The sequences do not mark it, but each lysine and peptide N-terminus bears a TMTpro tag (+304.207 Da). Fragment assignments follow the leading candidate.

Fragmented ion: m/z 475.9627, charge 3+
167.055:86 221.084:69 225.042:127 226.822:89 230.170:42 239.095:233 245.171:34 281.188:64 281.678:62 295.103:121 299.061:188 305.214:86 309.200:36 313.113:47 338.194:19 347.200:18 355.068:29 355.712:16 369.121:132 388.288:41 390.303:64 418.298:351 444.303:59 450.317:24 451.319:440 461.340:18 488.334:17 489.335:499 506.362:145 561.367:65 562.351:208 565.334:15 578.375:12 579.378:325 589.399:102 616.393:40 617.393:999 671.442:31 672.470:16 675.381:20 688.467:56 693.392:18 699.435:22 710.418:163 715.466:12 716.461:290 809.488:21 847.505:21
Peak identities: 617.39 (b3); 489.34 (b2); 451.32 (y1); 418.30 (b1); 579.38 (y2); 716.46 (b4); 562.35 (y2-NH3); 710.42 (y3); 589.40 (a3); 305.21 (tag ion); 561.37 (y2-H2O); 390.30 (a1); 281.68 (y2-NH3++); 688.47 (a4); 699.44 (b4-NH3); 809.49 (y4); 847.51 (b5); 347.20 (y3-NH3++); 461.34 (a2); 693.39 (y3-NH3); 355.71 (y3++)
Peptide call: LAQVMQK
How sure: 99%
Modified residues: only the fixed ones; Bonds covered: 6 of 6; Neutral mass: 1424.866 Da; Order not fixed by the main ion series: none

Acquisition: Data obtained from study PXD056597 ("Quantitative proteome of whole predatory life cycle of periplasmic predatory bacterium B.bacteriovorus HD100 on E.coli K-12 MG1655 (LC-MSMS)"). Taxon: Bdellovibrio bacteriovorus HD100. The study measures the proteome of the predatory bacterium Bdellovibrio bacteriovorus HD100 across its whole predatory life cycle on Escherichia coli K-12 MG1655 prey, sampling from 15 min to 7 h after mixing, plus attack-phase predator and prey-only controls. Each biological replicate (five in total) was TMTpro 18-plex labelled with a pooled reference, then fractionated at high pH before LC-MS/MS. Conditions of this sample: strain: HD100 and K-12 MG1655; material: cell pellet; genotype: wild type; medium: Ca/HEPES buffer. Digestion of the proteins employed trypsin. Data were collected on Orbitrap Fusion Lumos.